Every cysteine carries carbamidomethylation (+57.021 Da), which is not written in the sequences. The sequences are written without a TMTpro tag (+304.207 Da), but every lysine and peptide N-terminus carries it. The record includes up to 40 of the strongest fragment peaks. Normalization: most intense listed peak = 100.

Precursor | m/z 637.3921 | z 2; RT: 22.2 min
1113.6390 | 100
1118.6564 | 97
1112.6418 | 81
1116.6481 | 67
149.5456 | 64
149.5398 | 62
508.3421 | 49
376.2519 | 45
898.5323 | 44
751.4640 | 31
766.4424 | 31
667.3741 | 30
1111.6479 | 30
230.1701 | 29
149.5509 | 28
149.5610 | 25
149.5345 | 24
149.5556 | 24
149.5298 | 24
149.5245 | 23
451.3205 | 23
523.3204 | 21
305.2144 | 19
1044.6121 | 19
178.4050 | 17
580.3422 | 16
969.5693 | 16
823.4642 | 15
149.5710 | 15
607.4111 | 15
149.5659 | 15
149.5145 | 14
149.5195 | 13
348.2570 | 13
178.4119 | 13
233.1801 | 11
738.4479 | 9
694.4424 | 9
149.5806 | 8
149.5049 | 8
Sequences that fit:
  AGSFVGK, medium
  AGFSVGK, very low
Observed mass: 1272.770 Da
Fragment assignments (top candidate):
| m/z | ion |
|---|---|
| 508.3421 | y2 |
| 376.2519 | b1 |
| 898.5323 | y6 |
| 766.4424 | b5 |
| 667.3741 | b4 |
| 451.3205 | y1 |
| 305.2144 | whole tag |
| 823.4642 | b6 |
| 607.4111 | y3 |
| 348.2570 | a1 |
| 738.4479 | a5 |

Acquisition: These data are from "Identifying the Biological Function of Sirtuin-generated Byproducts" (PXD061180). Organism(s): Homo sapiens. Experimental condition: strain: HCT116; material: cell lysate; extract: soluble fraction after 48-58 °C heat gradient; multiplexed treatments: water control, O-acetyl-ADP-ribose, ADP-ribose, nicotinamide, NAD, AMP (1 mM each). The peptides result from digestion with trypsin. Setup: Orbitrap Fusion Lumos, HCD.